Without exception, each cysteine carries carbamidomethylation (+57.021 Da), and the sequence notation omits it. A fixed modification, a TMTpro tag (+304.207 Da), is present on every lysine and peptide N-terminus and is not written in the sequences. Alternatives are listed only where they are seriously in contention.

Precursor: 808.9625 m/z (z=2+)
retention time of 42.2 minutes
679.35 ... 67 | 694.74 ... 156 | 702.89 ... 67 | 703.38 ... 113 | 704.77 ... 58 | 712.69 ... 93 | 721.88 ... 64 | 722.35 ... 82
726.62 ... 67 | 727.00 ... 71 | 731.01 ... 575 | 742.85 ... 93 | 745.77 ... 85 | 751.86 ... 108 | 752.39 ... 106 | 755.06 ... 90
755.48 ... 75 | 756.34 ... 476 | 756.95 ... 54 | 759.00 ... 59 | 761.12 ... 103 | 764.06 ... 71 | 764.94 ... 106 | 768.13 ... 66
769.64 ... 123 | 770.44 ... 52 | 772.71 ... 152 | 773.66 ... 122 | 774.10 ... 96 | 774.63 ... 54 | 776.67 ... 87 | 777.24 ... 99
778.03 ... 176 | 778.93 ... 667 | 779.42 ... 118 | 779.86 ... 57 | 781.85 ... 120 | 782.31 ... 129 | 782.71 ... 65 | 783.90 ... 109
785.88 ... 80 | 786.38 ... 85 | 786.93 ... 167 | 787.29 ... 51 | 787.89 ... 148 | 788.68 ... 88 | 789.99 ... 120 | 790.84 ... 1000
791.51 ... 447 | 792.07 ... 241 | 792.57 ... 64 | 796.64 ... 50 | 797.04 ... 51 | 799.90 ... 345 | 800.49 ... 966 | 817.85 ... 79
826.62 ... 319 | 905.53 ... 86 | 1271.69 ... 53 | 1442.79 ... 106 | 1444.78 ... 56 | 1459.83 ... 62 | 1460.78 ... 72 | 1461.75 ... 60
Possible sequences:
  GTVAASNPIRGNR - 90%
PTMs: only the fixed ones; Calculated monoisotopic mass: 1615.9079 Da; Error: +1.6 ppm; Share of listed intensity explained: 15%; From protein: Flagellar hook-length control protein FliK (KY5_7610, A0A291QM47); Organism: Streptomyces formicae; Precursor neutral mass: 1615.910 Da
Interpreted peaks: 712.69 y6; 791.51 b6; 799.90 prec-H2O++; 826.62 y7; 905.53 b7; 1271.69 b10; 1442.79 b12

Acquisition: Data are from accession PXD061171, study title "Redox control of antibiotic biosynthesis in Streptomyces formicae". Organism: Streptomyces formicae. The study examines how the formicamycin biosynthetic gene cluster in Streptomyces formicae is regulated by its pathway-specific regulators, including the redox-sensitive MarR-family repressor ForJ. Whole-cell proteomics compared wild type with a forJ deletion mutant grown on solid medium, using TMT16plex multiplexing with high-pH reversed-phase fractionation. Sample details: material: whole-cell biomass; medium: SFM agar; time: 5 days growth. Digested with trypsin. Fragmentation by CID; spectra measured on Orbitrap Eclipse. Fragment m/z values are accurate only to about 0.5.